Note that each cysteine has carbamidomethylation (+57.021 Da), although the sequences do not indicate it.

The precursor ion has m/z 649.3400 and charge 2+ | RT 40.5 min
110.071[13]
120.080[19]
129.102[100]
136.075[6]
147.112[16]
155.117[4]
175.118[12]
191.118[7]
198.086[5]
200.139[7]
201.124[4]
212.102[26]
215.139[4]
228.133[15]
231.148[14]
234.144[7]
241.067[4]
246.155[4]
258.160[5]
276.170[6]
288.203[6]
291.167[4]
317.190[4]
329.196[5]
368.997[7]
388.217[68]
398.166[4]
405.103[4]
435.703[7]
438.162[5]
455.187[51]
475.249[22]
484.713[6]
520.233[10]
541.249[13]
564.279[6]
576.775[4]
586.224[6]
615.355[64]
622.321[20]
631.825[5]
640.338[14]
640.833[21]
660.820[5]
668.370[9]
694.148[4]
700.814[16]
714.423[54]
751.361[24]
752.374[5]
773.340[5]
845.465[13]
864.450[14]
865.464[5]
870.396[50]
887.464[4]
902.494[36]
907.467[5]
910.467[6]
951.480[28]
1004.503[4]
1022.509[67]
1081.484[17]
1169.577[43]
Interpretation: KFASLEFSPGSK (high)
PTMs: none | Theoretical neutral mass: 1296.6714 Da | Precursor mass error: -4.6 ppm | Protein: ER membrane protein complex subunit 1 (EMC1, Q8N766) | Organism: Homo sapiens | Neutral mass: 1296.665 Da | Residues whose order the peaks leave open: none
Ions assigned: y1 at 147.112, y2 at 234.144, y3 at 291.167, y4 at 388.217, y5 at 475.249, y6 at 622.321, y7 at 751.361, y8 at 864.450, y9 at 951.480, y10 at 1022.509, y11 at 1169.577, b2 at 276.170, b8 at 910.467, y1-H2O at 129.102, y10-H2O at 1004.503, y11-NH3++ at 576.775, b2-H2O at 258.160, b3-H2O at 329.196, prec-H2O++ at 640.338, prec-NH3++ at 640.833, immonium F at 120.080

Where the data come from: Species: Homo sapiens. The experiment used HCD for fragmentation.